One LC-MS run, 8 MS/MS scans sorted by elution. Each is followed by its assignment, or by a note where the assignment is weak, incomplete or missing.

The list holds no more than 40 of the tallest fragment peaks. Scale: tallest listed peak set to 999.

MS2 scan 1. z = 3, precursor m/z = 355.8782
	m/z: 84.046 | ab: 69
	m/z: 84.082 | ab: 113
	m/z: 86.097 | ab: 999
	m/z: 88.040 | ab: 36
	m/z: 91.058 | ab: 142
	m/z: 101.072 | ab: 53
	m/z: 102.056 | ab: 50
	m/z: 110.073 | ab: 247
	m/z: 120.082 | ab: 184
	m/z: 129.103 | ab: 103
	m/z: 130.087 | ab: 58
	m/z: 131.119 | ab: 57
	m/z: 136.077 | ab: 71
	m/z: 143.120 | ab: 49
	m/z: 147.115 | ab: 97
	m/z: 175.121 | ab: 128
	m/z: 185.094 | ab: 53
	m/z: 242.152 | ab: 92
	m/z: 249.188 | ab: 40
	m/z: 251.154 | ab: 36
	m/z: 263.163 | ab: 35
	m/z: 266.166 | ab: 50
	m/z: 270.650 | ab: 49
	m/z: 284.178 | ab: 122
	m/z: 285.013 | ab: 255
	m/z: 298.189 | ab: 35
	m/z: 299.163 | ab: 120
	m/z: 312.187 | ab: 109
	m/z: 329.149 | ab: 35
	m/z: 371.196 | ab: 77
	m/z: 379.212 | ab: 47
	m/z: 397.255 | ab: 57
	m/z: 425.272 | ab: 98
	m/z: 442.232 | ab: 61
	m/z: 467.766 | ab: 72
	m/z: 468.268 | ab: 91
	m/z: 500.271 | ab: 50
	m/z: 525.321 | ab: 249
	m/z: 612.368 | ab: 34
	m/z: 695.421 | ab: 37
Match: QLEANHIIK, probability 0.35; anything else, probability 0.65
Marked peaks:
147.115  y1
695.421  y6
242.152  b2
371.196  b3
442.232  b4
129.103  y1-H2O
130.087  y1-NH3
101.072  a1
84.046  imm. E-H2O
84.082  imm. K-NH3
86.097  imm. L/I
102.056  imm. E
110.073  imm. H

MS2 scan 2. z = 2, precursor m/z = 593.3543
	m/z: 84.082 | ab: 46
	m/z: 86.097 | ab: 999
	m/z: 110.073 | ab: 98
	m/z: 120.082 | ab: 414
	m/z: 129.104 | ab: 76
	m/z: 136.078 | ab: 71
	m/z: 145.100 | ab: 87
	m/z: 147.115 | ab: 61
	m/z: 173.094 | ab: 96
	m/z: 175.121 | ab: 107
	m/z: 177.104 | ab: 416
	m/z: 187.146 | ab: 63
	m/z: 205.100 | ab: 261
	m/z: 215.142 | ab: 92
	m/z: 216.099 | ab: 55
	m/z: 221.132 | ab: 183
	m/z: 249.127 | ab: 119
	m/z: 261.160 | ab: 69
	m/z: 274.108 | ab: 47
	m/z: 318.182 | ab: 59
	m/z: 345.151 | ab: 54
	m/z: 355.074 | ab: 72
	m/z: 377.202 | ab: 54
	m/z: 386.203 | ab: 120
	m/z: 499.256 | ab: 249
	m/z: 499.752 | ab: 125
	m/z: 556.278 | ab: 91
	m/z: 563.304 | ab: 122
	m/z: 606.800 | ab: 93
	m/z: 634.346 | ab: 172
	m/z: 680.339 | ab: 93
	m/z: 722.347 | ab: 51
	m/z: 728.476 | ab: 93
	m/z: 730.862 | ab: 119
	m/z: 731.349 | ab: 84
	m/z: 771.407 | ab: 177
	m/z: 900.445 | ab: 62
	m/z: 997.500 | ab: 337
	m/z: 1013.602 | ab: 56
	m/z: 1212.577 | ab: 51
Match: ATGDIIQIINK, probability 0.70; anything else, probability 0.30
Marked peaks:
147.115  y1
261.160  y2
728.476  y6
1013.602  y9
173.094  b2
345.151  b4
129.104  y1-H2O
145.100  a2
274.108  internal TGD
84.082  imm. K-NH3
86.097  imm. L/I

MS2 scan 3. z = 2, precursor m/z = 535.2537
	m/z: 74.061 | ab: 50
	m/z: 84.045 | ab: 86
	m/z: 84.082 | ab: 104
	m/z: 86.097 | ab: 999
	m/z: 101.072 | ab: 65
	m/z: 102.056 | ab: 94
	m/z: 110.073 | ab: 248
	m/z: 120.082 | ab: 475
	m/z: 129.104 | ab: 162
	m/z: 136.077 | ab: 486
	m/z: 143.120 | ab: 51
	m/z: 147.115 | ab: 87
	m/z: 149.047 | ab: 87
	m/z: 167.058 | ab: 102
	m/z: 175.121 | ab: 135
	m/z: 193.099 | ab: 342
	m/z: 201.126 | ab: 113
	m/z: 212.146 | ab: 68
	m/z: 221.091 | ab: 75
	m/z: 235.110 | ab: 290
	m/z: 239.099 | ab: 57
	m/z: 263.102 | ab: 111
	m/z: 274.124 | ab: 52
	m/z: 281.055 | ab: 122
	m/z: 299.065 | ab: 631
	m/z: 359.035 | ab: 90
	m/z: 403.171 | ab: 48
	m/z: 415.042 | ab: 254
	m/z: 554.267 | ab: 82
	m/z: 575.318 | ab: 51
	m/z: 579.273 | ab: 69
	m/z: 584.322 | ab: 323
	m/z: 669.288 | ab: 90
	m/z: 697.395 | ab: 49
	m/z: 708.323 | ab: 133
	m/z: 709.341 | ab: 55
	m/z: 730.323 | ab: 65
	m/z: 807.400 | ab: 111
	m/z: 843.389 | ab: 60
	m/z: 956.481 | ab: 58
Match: DFVEC[Carbamidomethyl]LMR, probability 0.65; anything else, probability 0.35
Marked peaks:
175.121  y1
579.273  y4
708.323  y5
807.400  y6
263.102  b2
235.110  a2
403.171  internal EC[Carbamidomethyl]L
84.045  imm. E-H2O
86.097  imm. L/I
102.056  imm. E
120.082  imm. F

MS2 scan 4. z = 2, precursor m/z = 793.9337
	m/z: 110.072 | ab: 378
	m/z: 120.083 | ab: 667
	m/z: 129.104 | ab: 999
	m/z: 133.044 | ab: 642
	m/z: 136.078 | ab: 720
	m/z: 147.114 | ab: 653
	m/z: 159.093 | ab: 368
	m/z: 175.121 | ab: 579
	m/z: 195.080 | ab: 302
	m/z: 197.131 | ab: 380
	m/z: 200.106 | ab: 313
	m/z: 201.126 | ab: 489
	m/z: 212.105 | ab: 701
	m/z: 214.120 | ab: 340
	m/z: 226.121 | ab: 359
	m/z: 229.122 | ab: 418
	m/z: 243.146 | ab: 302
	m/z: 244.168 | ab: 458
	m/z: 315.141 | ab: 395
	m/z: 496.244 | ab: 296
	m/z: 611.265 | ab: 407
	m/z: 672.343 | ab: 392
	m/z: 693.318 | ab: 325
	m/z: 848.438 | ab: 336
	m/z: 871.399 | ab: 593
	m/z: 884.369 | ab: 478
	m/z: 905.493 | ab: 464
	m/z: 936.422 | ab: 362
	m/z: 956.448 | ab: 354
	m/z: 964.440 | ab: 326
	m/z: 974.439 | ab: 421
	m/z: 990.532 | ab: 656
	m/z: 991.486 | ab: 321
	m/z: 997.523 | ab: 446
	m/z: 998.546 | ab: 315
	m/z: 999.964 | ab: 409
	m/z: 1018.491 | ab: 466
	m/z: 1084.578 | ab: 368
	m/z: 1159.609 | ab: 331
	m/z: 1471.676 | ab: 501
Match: NPTGAVLFMGQINKP, probability 0.30; anything else, probability 0.70
Marked peaks:
244.168  y2
212.105  b2
195.080  b2-NH3
120.083  imm. F

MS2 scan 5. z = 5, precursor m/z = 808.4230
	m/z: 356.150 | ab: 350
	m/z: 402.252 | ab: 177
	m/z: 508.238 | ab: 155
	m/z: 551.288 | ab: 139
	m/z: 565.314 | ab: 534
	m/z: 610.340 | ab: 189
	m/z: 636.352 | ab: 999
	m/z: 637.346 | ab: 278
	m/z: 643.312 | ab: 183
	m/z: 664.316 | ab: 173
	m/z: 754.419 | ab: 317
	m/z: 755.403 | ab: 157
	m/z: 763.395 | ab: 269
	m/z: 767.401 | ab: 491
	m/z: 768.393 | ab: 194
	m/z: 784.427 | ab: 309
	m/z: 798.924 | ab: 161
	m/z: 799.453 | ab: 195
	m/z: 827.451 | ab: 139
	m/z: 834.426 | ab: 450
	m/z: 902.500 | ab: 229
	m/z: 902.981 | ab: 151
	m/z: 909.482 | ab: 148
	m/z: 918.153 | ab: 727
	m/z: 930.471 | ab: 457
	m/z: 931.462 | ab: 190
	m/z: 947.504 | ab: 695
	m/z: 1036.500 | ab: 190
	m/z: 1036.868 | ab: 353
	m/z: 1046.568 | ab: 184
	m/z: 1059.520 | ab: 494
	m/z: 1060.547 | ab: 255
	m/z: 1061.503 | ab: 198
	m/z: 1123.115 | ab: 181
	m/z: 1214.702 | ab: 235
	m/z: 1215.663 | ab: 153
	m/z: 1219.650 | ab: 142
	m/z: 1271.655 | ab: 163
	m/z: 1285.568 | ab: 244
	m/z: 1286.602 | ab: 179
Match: LC[Carbamidomethyl]PHPLLRPPPSAAPQAILC[Carbamidomethyl]HPSLQ[Deamidated]PEEYMAYVQR, probability 0.40; LC[Carbamidomethyl]PHPLLRPPPSAAPQAILC[Carbamidomethyl]HPSLQPEEYMAYVQR via the M+1 peak, probability 0.30; LC[Carbamidomethyl]PHPLLRPPPSAAPQ[Deamidated]AILC[Carbamidomethyl]HPSLQPEEYMAYVQR, probability 0.05; anything else, probability 0.25
Marked peaks under the best match:
402.252  y3
565.314  y4
636.352  y5
767.401  y6
930.471  y7
1059.520  y8
643.312  y10 2+
1061.503  y17 2+
508.238  b4
754.419  b14 2+
902.500  b17 2+
1036.868  b28 3+
356.150  internal Q[Deamidated]PE

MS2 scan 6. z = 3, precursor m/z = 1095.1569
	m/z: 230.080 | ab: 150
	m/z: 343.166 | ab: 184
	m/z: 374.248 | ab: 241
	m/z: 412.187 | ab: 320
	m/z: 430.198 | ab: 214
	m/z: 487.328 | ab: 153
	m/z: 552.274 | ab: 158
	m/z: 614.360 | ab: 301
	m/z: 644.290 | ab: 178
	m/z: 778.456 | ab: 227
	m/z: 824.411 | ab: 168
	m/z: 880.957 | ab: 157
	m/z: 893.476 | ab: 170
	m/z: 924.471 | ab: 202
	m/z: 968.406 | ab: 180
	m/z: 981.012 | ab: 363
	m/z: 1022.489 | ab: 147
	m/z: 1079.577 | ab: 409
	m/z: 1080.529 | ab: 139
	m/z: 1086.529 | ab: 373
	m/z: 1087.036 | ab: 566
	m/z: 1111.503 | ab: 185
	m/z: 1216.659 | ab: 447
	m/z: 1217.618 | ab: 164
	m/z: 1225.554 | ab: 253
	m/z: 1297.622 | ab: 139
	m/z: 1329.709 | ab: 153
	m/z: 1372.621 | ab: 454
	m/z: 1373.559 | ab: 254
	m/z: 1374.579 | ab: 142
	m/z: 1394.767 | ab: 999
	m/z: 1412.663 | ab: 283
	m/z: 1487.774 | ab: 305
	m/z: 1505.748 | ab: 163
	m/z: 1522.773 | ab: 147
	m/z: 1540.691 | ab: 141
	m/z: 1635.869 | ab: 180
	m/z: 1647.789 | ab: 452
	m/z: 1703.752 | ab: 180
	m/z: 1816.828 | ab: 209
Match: ELDQGTPQYM[Oxidation]ENMEQVFEQC[Carbamidomethyl]QQFEEK via the M+2 peak, probability 0.20; ELDQGTPQYMENM[Oxidation]EQVFEQC[Carbamidomethyl]QQFEEK via the M+2 peak, probability 0.15; M[Oxidation]EVAEPSSPTEEEEEEEEHSAEPRPRTR, probability 0.15; ELDQGTPQYM[Oxidation]ENMEQVFEQ[Deamidated]C[Carbamidomethyl]QQFEEK via the M+1 peak, probability 0.10; anything else, probability 0.40
Marked peaks under the best match:
552.274  y4
968.406  y7
644.290  b6

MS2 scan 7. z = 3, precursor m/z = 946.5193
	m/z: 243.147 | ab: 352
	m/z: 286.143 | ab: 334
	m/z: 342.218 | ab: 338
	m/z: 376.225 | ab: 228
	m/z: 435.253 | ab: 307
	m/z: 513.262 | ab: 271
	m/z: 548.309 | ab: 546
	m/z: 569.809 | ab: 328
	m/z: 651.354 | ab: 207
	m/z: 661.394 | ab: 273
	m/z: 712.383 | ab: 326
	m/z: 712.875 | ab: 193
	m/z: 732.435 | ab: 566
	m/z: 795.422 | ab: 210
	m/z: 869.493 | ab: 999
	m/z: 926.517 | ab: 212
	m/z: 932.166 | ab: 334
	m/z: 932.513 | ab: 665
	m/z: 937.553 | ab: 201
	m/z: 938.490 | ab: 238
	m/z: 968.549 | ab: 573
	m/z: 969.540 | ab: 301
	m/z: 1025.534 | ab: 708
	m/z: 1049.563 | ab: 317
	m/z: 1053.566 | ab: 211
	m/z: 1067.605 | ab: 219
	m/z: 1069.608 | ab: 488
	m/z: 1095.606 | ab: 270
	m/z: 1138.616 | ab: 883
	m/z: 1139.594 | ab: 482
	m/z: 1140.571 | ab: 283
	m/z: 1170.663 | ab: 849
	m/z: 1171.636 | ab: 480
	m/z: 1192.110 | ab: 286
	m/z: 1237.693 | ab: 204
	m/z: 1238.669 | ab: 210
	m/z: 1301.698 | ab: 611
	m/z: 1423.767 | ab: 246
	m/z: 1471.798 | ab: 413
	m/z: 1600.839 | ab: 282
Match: unidentified

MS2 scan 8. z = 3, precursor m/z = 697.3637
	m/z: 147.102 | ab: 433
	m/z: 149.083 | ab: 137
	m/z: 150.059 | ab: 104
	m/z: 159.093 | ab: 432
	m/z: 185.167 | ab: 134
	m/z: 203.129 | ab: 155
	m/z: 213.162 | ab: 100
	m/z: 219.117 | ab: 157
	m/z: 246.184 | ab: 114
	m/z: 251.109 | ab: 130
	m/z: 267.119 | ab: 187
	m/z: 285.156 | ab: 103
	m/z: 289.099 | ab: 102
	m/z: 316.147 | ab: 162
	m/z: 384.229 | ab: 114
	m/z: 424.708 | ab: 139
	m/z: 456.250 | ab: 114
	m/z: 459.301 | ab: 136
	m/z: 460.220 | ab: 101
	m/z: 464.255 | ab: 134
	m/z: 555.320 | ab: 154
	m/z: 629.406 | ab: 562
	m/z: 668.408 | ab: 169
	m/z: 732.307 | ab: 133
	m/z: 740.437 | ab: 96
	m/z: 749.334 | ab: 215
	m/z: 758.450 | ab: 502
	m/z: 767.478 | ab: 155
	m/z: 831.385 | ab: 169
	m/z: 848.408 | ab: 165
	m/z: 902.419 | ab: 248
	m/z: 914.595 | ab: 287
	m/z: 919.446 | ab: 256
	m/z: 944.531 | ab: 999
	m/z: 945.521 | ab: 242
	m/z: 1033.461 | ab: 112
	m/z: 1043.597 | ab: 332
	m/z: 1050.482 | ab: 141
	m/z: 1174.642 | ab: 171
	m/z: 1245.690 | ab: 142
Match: VLDGAVLVLC[Carbamidomethyl]AVGGVQC[Carbamidomethyl]QTM, probability 0.90
Calculated monoisotopic mass: 2089.0370 Da | Error: +15.4 ppm | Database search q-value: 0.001 | Taxon: Homo sapiens | Termini: one end was not made by the enzyme | Order taken from the database: V1-L2, D3-A5, L9-C10, A11-Q18
Marked peaks:
150.059  y1
251.109  y2
1050.482  y10
213.162  b2
456.250  b5
555.320  b6
668.408  b7
767.478  b8
1033.461  y10-NH3
185.167  a2

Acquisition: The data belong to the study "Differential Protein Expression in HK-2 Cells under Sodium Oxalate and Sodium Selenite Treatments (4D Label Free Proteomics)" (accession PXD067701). The origin of the sample is Homo sapiens. Conditions of this sample: strain: HK-2; material: cells. Peptides were generated by digestion with trypsin. For these measurements the instrument was Q Exactive and fragmentation was done by HCD.